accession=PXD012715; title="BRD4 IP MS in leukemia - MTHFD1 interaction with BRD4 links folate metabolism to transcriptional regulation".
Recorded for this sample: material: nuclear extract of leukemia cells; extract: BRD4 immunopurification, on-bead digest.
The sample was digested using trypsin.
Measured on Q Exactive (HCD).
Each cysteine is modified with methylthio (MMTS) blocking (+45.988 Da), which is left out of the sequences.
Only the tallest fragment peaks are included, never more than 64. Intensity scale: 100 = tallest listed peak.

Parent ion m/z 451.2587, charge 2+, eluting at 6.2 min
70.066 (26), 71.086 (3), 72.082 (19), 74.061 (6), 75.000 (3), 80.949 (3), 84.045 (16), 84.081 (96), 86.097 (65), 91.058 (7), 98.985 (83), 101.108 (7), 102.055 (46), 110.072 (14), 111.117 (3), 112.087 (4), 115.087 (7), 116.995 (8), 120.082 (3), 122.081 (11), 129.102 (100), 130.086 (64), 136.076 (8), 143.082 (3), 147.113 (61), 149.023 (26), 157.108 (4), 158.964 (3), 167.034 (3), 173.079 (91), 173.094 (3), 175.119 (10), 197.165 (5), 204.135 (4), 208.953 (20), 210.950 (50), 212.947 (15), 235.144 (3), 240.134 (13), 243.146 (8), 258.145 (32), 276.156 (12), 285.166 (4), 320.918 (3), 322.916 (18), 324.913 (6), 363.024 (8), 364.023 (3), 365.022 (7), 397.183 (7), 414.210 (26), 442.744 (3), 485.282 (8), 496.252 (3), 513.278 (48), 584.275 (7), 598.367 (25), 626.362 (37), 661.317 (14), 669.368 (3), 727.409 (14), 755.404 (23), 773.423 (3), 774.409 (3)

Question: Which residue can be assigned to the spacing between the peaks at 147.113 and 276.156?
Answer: Measured gap 129.043 versus residue mass 129.043: a match to glutamate (E).

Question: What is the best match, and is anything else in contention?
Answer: RQEVLEK
Estimated probability: 0.99

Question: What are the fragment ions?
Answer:
147.113  y1
276.156  y2
285.166  b2
414.210  b3
513.278  b4
626.362  b5
755.404  b6
129.102  y1-H2O
130.086  y1-NH3
258.145  y2-H2O
397.183  b3-NH3
496.252  b4-NH3
485.282  a4
598.367  a5
727.409  a6
442.744  precursor-NH3 2+
72.082  imm(V)
84.045  imm(E-H2O)
84.081  imm(K-NH3)
86.097  imm(L/I)
101.108  imm(K)
102.055  imm(E)
112.087  imm(R-NH3)

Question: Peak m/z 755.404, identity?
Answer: m/z 755.404 is due to b6, that is, the first 6 residues (RQEVLE), charge 1+.

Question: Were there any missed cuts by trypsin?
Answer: Total missed: 1 (after R1).

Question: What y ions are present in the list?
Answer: y1 and y2.

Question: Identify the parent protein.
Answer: RNA-binding protein 27 (RBM27, Q9P2N5), residues 830 to 836.